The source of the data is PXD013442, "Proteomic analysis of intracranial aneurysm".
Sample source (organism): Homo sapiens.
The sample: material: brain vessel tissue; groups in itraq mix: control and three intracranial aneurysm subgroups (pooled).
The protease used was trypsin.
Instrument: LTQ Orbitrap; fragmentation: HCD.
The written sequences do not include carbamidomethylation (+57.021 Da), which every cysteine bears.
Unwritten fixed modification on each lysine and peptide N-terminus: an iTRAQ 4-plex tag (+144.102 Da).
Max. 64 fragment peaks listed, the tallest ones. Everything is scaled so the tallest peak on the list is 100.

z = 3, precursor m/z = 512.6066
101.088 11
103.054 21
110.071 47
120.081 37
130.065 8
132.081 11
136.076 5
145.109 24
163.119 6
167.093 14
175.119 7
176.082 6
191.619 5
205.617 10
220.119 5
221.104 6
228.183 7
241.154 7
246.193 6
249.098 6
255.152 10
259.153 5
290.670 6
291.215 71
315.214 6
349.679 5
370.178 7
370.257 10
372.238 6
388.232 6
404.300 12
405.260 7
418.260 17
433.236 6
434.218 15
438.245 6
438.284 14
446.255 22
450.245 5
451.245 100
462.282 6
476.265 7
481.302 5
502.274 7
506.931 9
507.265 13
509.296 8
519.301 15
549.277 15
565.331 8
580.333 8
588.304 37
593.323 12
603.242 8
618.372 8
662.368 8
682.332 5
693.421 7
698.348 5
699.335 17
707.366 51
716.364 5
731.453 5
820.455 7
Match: LGMFNIQHCK [0.99]
Modified residues: only the fixed ones; Molecular formula: C62[13C]6H110N18[15N]2O16S2; Calculated monoisotopic mass: 1534.7992 Da; Precursor mass error: -0.8 ppm; Bond coverage: 8 of 9; Source protein: Alpha-1-antitrypsin (SERPINA1, P01009); Protein's organism: Homo sapiens; Measured neutral mass: 1534.798 Da; Order taken from the database: L1-G2
Fragment annotation:
ion	m/z
y1	291.215
y2	451.245
y3	588.304
y4	716.364
b2	315.214
b3	446.255
b4	593.323
b5	707.366
b6	820.455
y2-H2O	433.236
y2-NH3	434.218
y4-H2O	698.348
y4-NH3	699.335
a3	418.260
a4	565.331
prec-NH3(3+)	506.931
H immonium	110.071
F immonium	120.081
intact tag	145.109
prec-NH3(3+) 13C	507.265